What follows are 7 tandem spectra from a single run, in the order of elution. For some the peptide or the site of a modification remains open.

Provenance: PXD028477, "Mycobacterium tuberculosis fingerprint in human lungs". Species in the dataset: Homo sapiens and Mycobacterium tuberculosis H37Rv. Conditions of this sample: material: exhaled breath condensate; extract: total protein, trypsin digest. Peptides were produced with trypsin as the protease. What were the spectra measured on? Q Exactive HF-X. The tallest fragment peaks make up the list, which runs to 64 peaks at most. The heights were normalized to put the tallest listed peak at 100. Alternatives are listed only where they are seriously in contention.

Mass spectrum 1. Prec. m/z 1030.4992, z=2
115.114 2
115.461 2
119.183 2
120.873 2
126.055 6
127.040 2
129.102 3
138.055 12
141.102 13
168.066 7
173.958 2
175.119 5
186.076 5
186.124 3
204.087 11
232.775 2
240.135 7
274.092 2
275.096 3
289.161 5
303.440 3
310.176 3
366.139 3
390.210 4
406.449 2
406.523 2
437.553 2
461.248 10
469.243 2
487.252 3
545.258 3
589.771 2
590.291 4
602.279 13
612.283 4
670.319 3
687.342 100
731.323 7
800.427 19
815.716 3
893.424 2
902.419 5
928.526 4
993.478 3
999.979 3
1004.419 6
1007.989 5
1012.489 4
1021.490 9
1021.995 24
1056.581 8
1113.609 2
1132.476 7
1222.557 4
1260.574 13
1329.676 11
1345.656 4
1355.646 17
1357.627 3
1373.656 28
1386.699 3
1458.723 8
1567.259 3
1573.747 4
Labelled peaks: 175.119 y1, 289.161 y2, 390.210 y3, 461.248 y4, 590.291 y5, 687.342 y6, 800.427 y7, 928.526 y8, 1056.581 y9, 1329.676 y12, 1458.723 y13, 1573.747 y14, 902.419 y16++, 487.252 b4, 602.279 b5, 731.323 b6, 1004.419 b9, 1132.476 b10, 1260.574 b11, 1373.656 b12, 670.319 y6-NH3, 893.424 y16-H2O++, 240.135 b2-NH3, 469.243 b4-H2O, 1355.646 b12-H2O, 1345.656 a12, 1021.490 precursor-H2O++, 1021.995 precursor-NH3++
Sequences that fit:
1. K(cam)ATEDEGSEQKIPEATNR: 70%
2. (cam)-KATEDEGSEQKIPEATNR: 15%
Localization is not certain.

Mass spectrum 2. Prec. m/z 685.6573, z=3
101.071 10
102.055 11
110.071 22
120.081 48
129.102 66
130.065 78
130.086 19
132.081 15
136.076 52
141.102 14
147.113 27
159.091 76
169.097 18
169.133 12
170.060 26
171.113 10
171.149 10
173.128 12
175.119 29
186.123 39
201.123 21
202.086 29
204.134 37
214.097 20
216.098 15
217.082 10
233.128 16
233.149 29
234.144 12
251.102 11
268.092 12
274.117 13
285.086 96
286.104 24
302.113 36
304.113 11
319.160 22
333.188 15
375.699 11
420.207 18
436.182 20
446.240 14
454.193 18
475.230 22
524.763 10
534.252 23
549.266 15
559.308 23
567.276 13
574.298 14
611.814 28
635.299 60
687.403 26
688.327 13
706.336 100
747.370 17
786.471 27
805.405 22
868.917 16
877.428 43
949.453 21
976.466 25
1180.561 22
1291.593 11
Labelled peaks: 147.113 y1, 204.134 y2, 319.160 y3, 420.207 y4, 534.252 y5, 635.299 y6, 706.336 y7, 805.405 y8, 976.466 y10, 1180.561 y12, 747.370 y14++, 877.428 y16++, 302.113 b2, 129.102 y1-H2O, 130.086 y1-NH3, 186.123 y2-H2O, 688.327 y7-H2O, 1291.593 y13-NH3, 274.117 a2, 171.113 internal VA, 216.098 internal TN, 217.082 internal TD, 446.240 internal PYK(cam), 574.298 internal PYK(cam)Q, 101.071 imm. Q, 120.081 imm. F, 136.076 imm. Y, 159.091 imm. W
Sequences that fit:
1. WDPYK(cam)QGFGNVATNTDGK: 75%
2. none of these: 25%

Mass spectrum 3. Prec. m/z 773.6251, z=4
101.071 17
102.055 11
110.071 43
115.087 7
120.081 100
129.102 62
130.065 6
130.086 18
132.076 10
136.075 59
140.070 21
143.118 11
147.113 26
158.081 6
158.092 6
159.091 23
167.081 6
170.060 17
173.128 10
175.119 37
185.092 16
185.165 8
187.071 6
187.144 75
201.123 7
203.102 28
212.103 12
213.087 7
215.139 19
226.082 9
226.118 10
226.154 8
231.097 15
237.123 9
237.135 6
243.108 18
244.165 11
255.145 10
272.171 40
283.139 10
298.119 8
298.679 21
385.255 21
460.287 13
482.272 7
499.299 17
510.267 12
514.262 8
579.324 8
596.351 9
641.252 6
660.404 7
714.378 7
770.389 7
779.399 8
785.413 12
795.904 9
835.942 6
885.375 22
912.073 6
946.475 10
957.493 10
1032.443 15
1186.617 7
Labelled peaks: 147.113 y1, 514.262 y4, 714.378 y6, 785.413 y7, 1186.617 y11, 779.399 y14++, 835.942 y15++, 231.097 b2, 641.252 b6, 885.375 b8, 1032.443 b9, 129.102 y1-H2O, 130.086 y1-NH3, 770.389 y14-H2O++, 213.087 b2-H2O, 203.102 a2, 243.108 internal GNA, 102.055 imm. E, 110.071 imm. H, 120.081 imm. F
Sequences that fit:
1. TEHGSEMLFFGNAIEGK(cam)SNTVASLHTEK: 35%
2. none of these: 65%

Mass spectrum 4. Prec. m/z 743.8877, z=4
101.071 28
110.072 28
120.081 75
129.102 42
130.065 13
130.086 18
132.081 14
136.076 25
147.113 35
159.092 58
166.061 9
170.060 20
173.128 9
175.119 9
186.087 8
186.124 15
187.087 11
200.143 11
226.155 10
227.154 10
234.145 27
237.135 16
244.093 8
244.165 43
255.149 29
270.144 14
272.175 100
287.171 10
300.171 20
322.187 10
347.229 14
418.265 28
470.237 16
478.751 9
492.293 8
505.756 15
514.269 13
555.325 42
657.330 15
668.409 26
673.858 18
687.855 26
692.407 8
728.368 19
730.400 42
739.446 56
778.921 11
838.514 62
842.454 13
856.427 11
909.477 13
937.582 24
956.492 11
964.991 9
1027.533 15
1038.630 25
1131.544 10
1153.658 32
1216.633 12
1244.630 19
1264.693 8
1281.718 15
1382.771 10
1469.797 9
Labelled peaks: 147.113 y1, 234.145 y2, 347.229 y3, 418.265 y4, 555.325 y5, 668.409 y6, 739.446 y7, 838.514 y8, 937.582 y9, 1038.630 y10, 1153.658 y11, 1281.718 y12, 1382.771 y13, 1469.797 y14, 778.921 y15++, 909.477 y18++, 300.171 b2, 842.454 b6, 956.492 b7, 478.751 b7++, 1027.533 b8, 514.269 b8++, 129.102 y1-H2O, 130.086 y1-NH3, 1264.693 y12-NH3, 964.991 y19-NH3++, 470.237 b7-NH3++, 505.756 b8-NH3++, 272.175 a2, 186.087 internal NA, 244.093 internal QD, 287.171 internal TK(cam), 322.187 internal ALH, 101.071 imm. Q, 110.072 imm. H, 120.081 imm. F, 159.092 imm. W
Sequences that fit:
1. WITK(cam)QQNAQGGFSSTQDTVVALHALSK: 70%
2. none of these: 30%

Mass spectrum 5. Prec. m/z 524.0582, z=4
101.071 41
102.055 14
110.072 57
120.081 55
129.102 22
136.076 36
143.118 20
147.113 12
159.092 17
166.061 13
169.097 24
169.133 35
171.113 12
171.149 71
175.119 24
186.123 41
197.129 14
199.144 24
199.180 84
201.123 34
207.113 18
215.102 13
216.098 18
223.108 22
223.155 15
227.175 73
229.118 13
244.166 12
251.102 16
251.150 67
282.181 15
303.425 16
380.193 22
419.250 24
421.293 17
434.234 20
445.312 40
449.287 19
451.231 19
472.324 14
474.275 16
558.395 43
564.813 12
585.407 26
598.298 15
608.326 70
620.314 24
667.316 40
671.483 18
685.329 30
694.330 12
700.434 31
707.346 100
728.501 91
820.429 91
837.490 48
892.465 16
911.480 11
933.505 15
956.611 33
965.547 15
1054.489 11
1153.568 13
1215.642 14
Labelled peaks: 147.113 y1, 445.312 y3, 558.395 y4, 671.483 y5, 728.501 y6, 421.293 y7++, 956.611 y8, 199.144 b2, 449.287 b4, 129.102 y1-H2O, 892.465 b8-H2O, 965.547 b17-NH3++, 171.149 a2, 101.071 imm. Q, 110.072 imm. H, 136.076 imm. Y
Sequences that fit:
1. VVLHPNYSQVDIGLIK(cam)LK: 70%
2. none of these: 30%

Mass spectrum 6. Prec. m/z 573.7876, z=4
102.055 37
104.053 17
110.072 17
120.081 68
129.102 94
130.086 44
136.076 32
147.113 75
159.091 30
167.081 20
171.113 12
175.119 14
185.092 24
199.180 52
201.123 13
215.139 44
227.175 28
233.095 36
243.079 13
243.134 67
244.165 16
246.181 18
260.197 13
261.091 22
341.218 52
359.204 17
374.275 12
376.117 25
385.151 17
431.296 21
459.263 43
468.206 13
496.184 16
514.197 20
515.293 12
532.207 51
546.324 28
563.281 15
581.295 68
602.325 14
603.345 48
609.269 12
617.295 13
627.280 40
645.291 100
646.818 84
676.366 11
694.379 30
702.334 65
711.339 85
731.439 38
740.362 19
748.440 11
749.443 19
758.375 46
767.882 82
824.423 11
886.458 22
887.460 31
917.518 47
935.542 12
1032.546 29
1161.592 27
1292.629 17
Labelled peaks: 147.113 y1, 246.181 y2, 431.296 y3, 546.324 y4, 603.345 y5, 731.439 y6, 917.518 y7, 459.263 y7++, 1032.546 y8, 1161.592 y9, 581.295 y9++, 1292.629 y10, 646.818 y10++, 711.339 y11++, 767.882 y12++, 824.423 y13++, 532.207 b5, 645.291 b6, 758.375 b7, 129.102 y1-H2O, 130.086 y1-NH3, 702.334 y11-H2O++, 385.151 b4-H2O, 468.206 b5-CH4SO, 514.197 b5-H2O, 627.280 b6-H2O, 694.379 b7-CH4SO, 740.362 b7-H2O, 617.295 a6, 199.180 internal LL-CO, 215.139 internal EL-CO, 227.175 internal LL, 233.095 internal EM-CO, 243.079 internal EM-H2O, 243.134 internal EL, 261.091 internal EM, 376.117 internal MED, 102.055 imm. E, 104.053 imm. M, 159.091 imm. W
Sequences that fit:
1. M(ox)GPTELLIEMEDWKGDK(cam)VK: 60%
2. M(ox)GPTELLIEMEDWK(cam)GDKVK: 5%
3. none of these: 35%
Localization is not certain.

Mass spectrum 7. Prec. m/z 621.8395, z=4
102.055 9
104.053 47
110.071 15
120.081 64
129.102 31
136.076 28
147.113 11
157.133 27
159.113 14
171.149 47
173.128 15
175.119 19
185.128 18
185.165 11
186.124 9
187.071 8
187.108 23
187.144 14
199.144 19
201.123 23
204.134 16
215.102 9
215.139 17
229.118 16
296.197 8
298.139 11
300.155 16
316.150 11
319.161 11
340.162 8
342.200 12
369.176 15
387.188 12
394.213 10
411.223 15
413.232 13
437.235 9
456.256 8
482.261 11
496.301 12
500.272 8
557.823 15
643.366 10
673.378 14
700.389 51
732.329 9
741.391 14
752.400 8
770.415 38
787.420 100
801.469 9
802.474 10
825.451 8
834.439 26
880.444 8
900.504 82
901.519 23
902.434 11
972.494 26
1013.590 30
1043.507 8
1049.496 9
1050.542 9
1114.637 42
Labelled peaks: 175.119 y1, 496.301 y4, 643.366 y5, 700.389 y6, 787.420 y7, 394.213 y7++, 900.504 y8, 1013.590 y9, 1114.637 y10, 557.823 y10++, 456.256 b4, 770.415 b8, 972.494 b10, 340.162 b3-NH3, 752.400 b8-H2O, 157.133 internal AI-CO, 173.128 internal LS-CO, 185.128 internal AI, 187.071 internal AD, 187.108 internal DV-CO, 187.144 internal TL-CO, 201.123 internal LS, 215.102 internal DV, 215.139 internal TL, 298.139 internal DVT-H2O, 300.155 internal IAD, 316.150 internal DVT, 387.188 internal ADVT, 104.053 imm. M, 110.071 imm. H, 120.081 imm. F
Sequences that fit:
1. NGK(cam)VGLSGMAIADVTLLSGFHALR: 25%
2. (cam)-NGKVGLSGMAIADVTLLSGFHALR: 15%
3. none of these: 60%
Localization is not certain.